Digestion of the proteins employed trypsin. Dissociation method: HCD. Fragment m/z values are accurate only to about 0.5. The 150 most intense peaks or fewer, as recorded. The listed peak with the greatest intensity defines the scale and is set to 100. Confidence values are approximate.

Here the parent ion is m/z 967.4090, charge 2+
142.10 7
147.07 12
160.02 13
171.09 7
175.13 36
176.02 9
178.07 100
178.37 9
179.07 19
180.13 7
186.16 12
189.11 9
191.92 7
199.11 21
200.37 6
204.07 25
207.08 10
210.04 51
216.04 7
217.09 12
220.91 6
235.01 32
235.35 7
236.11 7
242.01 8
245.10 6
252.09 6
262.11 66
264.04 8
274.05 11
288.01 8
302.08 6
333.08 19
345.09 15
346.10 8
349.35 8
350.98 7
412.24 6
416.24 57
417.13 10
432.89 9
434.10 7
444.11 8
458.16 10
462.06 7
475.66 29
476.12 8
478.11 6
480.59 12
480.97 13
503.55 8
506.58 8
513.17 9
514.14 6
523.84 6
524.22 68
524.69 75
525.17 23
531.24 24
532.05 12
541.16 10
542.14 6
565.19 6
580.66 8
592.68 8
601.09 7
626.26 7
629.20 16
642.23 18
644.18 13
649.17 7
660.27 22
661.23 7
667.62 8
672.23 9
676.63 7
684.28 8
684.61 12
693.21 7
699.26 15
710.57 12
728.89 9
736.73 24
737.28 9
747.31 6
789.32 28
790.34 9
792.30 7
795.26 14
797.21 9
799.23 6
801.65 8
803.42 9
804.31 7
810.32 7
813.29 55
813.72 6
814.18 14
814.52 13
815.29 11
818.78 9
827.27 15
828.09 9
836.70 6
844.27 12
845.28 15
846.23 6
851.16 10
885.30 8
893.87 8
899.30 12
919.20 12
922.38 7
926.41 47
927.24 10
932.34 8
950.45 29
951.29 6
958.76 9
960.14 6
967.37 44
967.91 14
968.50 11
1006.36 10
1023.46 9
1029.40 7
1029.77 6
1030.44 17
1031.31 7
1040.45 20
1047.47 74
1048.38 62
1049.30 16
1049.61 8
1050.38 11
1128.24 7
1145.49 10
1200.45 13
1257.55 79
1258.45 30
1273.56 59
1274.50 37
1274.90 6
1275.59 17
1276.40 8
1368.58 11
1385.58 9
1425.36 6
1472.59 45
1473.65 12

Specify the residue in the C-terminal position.
That is arginine (R).

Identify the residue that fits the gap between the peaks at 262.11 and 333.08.
The gap amounts to 70.97; the matching residue is alanine (A) at residue mass 71.04.

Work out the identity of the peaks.
y1 175.13
b2-NH3 245.10
b2 262.11
y2 274.05
b3 333.08
y3 345.09
y4 416.24
y4 iso1 417.13
b4-H2O 444.11
b4 462.06
y5 or b5-H2O 531.24
y6 or b6-NH3 660.27
y7 789.32
y7 iso1 790.34
y16++ 893.87
y8 926.41
y8 iso1 927.24
y9-NH3 1023.46
y9 1040.45
b10 1145.49
y10 1200.45
y11 1257.55
y11 iso1 1258.45
y12-NH3 1368.58
y12 1385.58
y13 1472.59
y13 iso1 1473.65

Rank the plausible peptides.
FNAESQGC[Carbamidomethyl]NHEEDAAVR
Match confidence: near certain, 99%